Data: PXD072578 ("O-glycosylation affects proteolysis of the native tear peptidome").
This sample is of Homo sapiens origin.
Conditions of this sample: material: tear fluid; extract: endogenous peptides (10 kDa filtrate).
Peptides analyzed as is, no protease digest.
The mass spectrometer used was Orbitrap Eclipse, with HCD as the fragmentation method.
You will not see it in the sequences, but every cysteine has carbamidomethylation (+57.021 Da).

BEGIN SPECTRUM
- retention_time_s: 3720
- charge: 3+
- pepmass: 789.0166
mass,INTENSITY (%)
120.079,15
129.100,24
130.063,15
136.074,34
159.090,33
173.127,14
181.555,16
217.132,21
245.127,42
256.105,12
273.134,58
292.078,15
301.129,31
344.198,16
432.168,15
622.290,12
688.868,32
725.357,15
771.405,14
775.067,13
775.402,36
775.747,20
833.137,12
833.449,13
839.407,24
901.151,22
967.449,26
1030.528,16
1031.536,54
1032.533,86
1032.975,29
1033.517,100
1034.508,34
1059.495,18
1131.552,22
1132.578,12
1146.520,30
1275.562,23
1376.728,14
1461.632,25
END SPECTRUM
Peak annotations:
| m/z | ion |
|---|---|
| 725.357 | y6 |
| 839.407 | y7 |
| 1059.495 | y9 |
| 1146.520 | y10 |
| 1275.562 | y11 |
| 1461.632 | y12 |
| 967.449 | y16(2+) |
| 1032.975 | y17(2+) |
| 301.129 | b2 |
| 432.168 | b3 |
| 273.134 | a2 |
| 136.074 | imm. Y |
| 159.090 | imm. W |
Best candidate: NWMCLAKWESGYNTRATNY
ID confidence: 0.90
PTMs: only the fixed ones; Elemental formula: C104H149N29O31S2; Explained intensity: 34%; Protein match: Lysozyme C (LYZ, P61626); Order not shown by the fragments: N1-W2, C4-K7, G11-Y12, T14-Y19